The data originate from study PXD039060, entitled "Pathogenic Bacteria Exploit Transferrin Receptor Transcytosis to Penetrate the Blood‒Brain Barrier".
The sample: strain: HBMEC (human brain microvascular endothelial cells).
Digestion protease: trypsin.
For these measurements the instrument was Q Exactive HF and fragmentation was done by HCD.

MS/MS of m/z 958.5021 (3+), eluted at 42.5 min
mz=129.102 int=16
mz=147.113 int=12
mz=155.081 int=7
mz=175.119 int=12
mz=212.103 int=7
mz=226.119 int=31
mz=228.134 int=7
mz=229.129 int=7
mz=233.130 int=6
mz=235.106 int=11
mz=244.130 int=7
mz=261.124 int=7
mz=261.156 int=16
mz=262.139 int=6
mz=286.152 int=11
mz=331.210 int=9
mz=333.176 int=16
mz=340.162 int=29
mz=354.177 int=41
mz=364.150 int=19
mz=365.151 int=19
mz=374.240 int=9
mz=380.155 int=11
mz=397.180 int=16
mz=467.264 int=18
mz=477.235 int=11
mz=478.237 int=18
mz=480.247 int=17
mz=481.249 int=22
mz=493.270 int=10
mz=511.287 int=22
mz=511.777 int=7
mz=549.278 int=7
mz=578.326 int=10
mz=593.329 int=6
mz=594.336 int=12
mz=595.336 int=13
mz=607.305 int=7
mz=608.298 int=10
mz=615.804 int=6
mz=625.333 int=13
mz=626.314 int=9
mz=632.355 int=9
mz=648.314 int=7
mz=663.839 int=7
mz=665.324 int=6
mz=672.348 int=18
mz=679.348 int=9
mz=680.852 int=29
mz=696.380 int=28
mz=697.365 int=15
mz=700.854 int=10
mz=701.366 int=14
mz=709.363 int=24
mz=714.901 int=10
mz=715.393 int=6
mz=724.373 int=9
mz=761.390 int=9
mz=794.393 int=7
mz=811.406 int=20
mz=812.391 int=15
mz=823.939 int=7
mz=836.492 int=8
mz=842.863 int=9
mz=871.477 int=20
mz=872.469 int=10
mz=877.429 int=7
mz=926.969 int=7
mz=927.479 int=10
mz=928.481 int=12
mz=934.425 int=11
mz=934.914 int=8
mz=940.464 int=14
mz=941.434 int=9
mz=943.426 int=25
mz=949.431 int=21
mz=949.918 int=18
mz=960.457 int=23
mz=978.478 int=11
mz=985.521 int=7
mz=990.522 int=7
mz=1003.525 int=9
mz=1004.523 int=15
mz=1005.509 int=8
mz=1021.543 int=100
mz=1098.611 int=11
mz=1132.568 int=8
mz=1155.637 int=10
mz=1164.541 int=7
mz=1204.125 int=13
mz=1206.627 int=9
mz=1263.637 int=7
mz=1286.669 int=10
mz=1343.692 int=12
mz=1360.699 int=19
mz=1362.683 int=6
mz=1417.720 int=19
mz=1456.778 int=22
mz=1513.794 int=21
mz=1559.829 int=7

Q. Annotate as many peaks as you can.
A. 147.113 (y1) | 261.156 (y2) | 374.240 (y3) | 696.380 (y6) | 811.406 (y7) | 1021.543 (y9) | 1206.627 (y11) | 1263.637 (y12) | 1360.699 (y13) | 680.852 (y13++) | 1417.720 (y14) | 709.363 (y14++) | 1204.125 (y25++) | 226.119 (b2) | 354.177 (b3) | 467.264 (b4) | 701.366 (b6) | 871.477 (b8) | 985.521 (b10) | 493.270 (b10++) | 1098.611 (b11) | 1155.637 (b12) | 1286.669 (b13) | 1343.692 (b14) | 672.348 (b14++) | 1456.778 (b15) | 1513.794 (b16) | 926.969 (b20++) | 129.102 (y1-H2O) | 244.130 (y2-NH3) | 679.348 (y6-NH3) | 1003.525 (y9-H2O) | 1004.523 (y9-NH3) | 1132.568 (y10-NH3) | 700.854 (y14-NH3++) | 663.839 (b14-NH3++) | 155.081 (internal-GP) | 212.103 (internal-GPG) | 228.134 (internal-LN) | 340.162 (internal-PGGQ) | 648.314 (internal-PIDANH)

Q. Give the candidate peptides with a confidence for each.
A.
#1 PQQLPHGLGGIGMGLGPGGQPIDANHLNK (0.99)

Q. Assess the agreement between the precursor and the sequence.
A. The mass error is +2.7 ppm, as the calculated m/z is 958.4995.

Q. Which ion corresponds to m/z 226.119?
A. The signal at m/z 226.119 is annotated b2: the first 2 residues (PQ), charge 1+.

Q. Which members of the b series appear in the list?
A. b2, b3, b4, b6, b8, b10, b11, b12, b13, b14, b15, b16 and b20.

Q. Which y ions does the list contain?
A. y1, y2, y3, y6, y7, y9, y11, y12, y13, y14 and y25.